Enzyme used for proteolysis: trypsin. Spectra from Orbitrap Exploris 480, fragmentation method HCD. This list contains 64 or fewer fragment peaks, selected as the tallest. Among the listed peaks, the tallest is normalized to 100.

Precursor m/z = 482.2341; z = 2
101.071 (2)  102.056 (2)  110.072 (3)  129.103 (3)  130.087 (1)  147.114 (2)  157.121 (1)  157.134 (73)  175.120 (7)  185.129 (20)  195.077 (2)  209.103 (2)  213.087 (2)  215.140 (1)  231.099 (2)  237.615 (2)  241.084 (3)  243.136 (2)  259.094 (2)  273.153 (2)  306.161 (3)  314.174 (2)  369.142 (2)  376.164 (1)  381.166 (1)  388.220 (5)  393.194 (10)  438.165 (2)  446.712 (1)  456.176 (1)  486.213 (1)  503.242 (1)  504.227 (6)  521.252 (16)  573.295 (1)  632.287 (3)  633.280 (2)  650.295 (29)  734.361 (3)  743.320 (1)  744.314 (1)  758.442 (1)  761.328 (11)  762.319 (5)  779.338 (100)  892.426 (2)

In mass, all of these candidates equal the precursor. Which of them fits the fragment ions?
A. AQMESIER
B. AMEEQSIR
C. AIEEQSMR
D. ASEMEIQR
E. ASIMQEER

AIEEQSMR, option C. Compare the matched b and y ions: 3 for A, 3 for B, 10 for C, 4 for D and 3 for E.

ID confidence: confident
Marked peaks: 175.12 (y1); 306.16 (y2); 393.19 (y3); 521.25 (y4); 650.30 (y5); 779.34 (y6); 892.43 (y7); 446.71 (y7(2+)); 185.13 (b2); 314.17 (b3); 376.16 (y3-NH3); 503.24 (y4-H2O); 504.23 (y4-NH3); 632.29 (y5-H2O); 761.33 (y6-H2O); 762.32 (y6-NH3); 381.17 (y6-H2O(2+)); 157.13 (a2); 215.14 (IE-CO internal); 231.10 (EE-CO internal); 241.08 (EE-H2O internal); 243.14 (IE internal); 259.09 (EE internal); 101.07 (immonium Q); 102.06 (immonium E)